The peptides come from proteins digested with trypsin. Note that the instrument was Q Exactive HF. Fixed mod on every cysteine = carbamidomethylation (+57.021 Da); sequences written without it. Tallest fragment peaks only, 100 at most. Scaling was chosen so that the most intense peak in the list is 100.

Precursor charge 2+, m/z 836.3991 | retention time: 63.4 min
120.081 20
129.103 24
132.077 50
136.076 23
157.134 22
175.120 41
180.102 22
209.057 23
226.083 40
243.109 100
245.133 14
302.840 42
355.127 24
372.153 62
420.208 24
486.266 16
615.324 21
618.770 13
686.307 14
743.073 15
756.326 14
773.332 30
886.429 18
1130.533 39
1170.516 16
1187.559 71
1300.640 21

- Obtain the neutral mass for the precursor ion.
  Result 1670.784 Da; calc: (m/z − 1.00728) × 2.

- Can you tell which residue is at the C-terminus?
  R = arginine.

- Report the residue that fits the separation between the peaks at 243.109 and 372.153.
  The gap is 129.044, which matches glutamate (E), residue mass 129.043.

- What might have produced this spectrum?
  NQELGPFISHEMNR
Confidence: very strong

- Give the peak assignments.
  m/z 243.109: b2
m/z 1187.559: y10
m/z 372.153: b3
m/z 175.120: y1
m/z 226.083: b2-NH3
m/z 1130.533: y9
m/z 773.332: y6
m/z 420.208: y3
m/z 355.127: b3-NH3
m/z 1300.640: y11
m/z 120.081: immonium F
m/z 886.429: y7
m/z 1170.516: y10-NH3
m/z 686.307: y5